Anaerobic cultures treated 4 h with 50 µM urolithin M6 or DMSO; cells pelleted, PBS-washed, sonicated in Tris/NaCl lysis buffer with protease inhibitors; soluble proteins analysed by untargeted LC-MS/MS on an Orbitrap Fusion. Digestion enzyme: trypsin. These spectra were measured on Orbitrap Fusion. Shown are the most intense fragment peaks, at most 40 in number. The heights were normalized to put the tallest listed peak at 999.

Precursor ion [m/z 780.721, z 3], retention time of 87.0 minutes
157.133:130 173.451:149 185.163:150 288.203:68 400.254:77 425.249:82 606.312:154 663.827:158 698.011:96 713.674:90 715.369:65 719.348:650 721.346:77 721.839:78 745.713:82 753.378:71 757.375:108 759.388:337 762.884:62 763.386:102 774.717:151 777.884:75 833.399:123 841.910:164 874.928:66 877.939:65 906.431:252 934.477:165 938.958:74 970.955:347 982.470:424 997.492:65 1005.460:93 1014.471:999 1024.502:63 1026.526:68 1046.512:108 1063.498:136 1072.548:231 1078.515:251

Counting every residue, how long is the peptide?
The peptide has 19 residues.

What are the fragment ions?
606.312: y(9)(2+)
663.827: y(10)(2+) +D
721.346: y(11)(2+) +D
777.884: y(12)(2+) +L
841.910: y(13)(2+) +Q
906.431: y(14)(2+) +E
970.955: y(15)(2+) +E
1014.471: y(16)(2+) +S
1078.515: y(17)(2+) +K
719.348: y(17)(3+)
400.254: b(4)
833.399: y(13)-NH3(2+)
938.958: y(15)-CH4SO(2+)
982.470: y(16)-CH4SO(2+)
1005.460: y(16)-H2O(2+)
1046.512: y(17)-CH4SO(2+)
997.492: b(9)-NH3
157.133: a(2)
759.388: p-CH4SO(3+)
774.717: p-H2O(3+)

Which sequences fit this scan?
ALKSEEQLDDNLRYELM[Oxidation]TR
Match probability: 99%